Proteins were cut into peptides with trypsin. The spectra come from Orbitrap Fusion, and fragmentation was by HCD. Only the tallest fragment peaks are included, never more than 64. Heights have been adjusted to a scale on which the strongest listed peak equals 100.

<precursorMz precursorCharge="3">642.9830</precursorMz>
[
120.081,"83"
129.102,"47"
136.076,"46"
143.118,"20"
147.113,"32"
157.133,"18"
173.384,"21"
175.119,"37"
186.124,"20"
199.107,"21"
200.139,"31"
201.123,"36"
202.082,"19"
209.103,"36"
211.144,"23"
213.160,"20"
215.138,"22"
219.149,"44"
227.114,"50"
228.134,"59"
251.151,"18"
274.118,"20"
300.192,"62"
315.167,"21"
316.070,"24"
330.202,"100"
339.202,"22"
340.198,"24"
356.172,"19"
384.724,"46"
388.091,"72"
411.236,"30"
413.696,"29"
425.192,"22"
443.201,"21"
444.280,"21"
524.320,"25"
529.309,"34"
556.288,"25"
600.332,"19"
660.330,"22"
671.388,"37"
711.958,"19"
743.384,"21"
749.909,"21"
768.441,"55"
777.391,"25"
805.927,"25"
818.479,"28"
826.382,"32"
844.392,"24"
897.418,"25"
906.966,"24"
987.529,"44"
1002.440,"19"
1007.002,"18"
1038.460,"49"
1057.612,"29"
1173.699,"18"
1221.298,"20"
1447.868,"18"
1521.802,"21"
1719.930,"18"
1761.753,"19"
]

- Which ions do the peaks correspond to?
  y2 +HA 227.11; y3 +I 340.20; y4 +A 411.24; y5 +I 524.32; y6 +F 671.39; y7 +P 768.44; y7++ 384.72; b2 +AH 209.10; b3 +F 356.17; b4 +S 443.20; b5 +I 556.29; b8 +SNS 844.39; y15-H2O++ 777.39; b4-H2O 425.19; b8-H2O 826.38; b8-H2O++ 413.70; b9-H2O 897.42; int(ISN) 315.17; imm. F 120.08

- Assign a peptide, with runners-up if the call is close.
  1. AHFSISNSAEDPFIAIHA	near certain

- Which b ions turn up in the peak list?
  b2, b3, b4, b5 and b8.

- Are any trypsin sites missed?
  No missed cleavages.

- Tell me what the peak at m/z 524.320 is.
  mz=524.320; ion=y5; description=the last 5 residues (IAIHA), charge 1+